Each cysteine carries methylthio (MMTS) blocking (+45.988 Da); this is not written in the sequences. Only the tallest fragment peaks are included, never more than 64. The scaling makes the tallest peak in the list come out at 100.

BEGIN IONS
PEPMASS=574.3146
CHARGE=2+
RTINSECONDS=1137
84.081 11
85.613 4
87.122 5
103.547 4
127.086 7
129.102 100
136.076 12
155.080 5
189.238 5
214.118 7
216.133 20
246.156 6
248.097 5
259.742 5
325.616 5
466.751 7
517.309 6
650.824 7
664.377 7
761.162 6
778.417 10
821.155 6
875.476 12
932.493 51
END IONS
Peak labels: y4 = 517.309; y5 +F = 664.377; y6 +N = 778.417; y7 +P = 875.476; y8 +G = 932.493; y8(2+) = 466.751; b2 +SK = 216.133; immonium K-NH3 = 84.081
Proposed peptides:
#1 SKGPNFTIQR | confident
Modifications: none
Precursor error: +0.1 ppm
Backbone bonds with an ion: 5 of 9
Residues the ladder does not order: S1-K2, T7-R10

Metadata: The sample was sourced from Diaphorina citri. The protease here was trypsin. Acquisition instrument: Q Exactive.